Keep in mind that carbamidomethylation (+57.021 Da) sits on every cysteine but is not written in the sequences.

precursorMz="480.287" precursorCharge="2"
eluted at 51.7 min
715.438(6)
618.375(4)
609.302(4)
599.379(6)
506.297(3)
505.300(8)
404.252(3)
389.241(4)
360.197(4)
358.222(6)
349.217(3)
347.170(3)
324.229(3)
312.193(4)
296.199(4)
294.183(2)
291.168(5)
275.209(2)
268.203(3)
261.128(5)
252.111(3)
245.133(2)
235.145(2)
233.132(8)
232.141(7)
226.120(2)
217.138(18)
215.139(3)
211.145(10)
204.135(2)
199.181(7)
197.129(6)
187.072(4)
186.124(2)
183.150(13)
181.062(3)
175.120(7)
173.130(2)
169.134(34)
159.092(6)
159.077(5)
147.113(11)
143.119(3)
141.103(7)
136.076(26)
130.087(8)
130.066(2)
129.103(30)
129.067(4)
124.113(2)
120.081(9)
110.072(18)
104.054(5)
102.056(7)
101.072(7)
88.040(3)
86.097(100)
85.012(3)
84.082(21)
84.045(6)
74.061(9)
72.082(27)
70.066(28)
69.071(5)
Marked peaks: 147.113 = y1, 204.135 = y2, 291.168 = y3, 404.252 = y4, 505.300 = y5, 715.438 = y7, 358.222 = y7^2, 245.133 = b2, 129.103 = y1-H2O, 130.087 = y1-NH3, 186.124 = y2-H2O, 349.217 = y7-H2O^2, 217.138 = a2, 294.183 = int. PLT-H2O, 312.193 = int. PLT, 70.066 = imm. P, 74.061 = imm. T, 84.082 = imm. K-NH3, 86.097 = imm. L/I, 104.054 = imm. M
Top hit: LMPLTLSGK [0.99]
Theoretical neutral mass: 958.5521 Da
Matched intensity: 48%
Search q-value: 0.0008
Organism: Kuenenia stuttgartiensis
Measured neutral mass: 958.559 Da
Residues the ladder does not order: L1-M2, P3-L4

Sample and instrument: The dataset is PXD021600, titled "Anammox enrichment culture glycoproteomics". The study covers Candidatus Kuenenia stuttgartensis and Candidatus Brocadia sapporoensis. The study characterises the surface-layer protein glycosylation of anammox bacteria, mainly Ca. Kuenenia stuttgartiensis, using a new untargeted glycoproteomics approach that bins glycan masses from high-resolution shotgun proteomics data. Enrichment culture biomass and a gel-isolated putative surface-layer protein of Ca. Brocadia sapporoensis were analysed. Sample conditions: material: enrichment culture biomass. Protein digestion was performed with trypsin. Instrument: Q Exactive; fragmentation: HCD.